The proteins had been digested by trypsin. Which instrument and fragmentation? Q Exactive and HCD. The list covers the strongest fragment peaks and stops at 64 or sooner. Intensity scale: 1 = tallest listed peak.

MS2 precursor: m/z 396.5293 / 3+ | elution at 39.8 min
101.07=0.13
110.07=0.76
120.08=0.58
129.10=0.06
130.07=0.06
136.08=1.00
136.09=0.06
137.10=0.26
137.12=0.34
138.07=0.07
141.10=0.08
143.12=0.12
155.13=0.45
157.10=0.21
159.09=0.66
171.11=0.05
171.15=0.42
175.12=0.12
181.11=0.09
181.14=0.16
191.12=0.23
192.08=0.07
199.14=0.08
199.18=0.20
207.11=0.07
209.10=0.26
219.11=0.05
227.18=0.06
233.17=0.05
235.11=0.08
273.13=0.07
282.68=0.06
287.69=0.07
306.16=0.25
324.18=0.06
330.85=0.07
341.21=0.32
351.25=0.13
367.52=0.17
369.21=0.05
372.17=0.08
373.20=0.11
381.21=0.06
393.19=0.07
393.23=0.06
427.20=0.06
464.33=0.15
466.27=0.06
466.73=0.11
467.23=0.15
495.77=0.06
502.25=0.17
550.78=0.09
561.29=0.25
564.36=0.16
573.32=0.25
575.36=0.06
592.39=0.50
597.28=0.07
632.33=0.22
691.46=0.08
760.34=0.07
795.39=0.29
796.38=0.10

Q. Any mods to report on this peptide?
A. Yes, it is modified: a heavy SILAC label on K10.

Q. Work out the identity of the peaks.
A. 155.13: y1, 341.21: y2, 561.29: y4, 632.33: y5, 795.39: y6, 466.73: y7^2+, 502.25: y8^2+, 550.78: y9^2+, 367.52: y9^3+, 393.19: b4, 137.12: y1-H2O, 324.18: y2-NH3, 157.10: a2, 181.11: internal AH-CO, 209.10: internal AH, 306.16: internal PAH, 372.17: internal AHY, 597.28: internal PAHYAG, 110.07: immonium H, 136.08: immonium Y, 159.09: immonium W

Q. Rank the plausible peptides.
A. SPAHYAGYWK(+8) [0.99]